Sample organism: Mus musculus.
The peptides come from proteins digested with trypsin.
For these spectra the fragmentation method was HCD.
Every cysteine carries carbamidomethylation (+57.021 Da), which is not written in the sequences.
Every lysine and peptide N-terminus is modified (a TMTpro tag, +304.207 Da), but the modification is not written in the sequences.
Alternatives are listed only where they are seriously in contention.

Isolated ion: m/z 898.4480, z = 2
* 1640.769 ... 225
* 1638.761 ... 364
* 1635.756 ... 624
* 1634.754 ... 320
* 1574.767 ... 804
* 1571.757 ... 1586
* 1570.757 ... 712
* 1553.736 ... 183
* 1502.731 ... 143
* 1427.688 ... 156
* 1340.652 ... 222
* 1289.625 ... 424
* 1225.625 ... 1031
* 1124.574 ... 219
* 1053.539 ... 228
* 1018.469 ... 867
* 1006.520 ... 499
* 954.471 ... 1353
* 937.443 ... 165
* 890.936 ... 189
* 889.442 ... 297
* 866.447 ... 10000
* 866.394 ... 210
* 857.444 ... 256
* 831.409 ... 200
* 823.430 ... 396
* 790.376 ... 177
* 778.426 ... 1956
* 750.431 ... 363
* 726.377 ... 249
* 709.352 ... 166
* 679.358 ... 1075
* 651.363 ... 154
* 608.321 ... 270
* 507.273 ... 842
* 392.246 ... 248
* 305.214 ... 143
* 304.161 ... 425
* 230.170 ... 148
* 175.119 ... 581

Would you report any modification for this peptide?
Yes, it has oxidation on M10.

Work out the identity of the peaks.
* 175.119 = y1
* 304.161 = y2
* 790.376 = y6
* 1018.469 = y8
* 1289.625 = y11
* 392.246 = b1
* 507.273 = b2
* 608.321 = b3
* 679.358 = b4
* 778.426 = b5
* 1006.520 = b7
* 726.377 = y6-CH4SO
* 954.471 = y8-CH4SO
* 1053.539 = y9-CH4SO
* 1124.574 = y10-CH4SO
* 1225.625 = y11-CH4SO
* 1340.652 = y12-CH4SO
* 651.363 = a4
* 750.431 = a5
* 866.447 = p-CH4SO++
* 889.442 = p-H2O++
* 305.214 = cleaved tag

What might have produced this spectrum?
SDTAVPMPLM(+15.99)EER
Estimated probability: 0.99
Runners-up: n/a

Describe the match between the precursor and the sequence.
Calc. m/z 898.4481, error -0.1 ppm.

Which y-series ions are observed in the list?
y1, y2, y6, y8 and y11.

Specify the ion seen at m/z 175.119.
m/z 175.119 is y1: the last residue (R), charge 1+.

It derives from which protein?
Queuosine 5'-phosphate N-glycosylase/hydrolase (QNG1, G3X8U3), residues 134 to 146.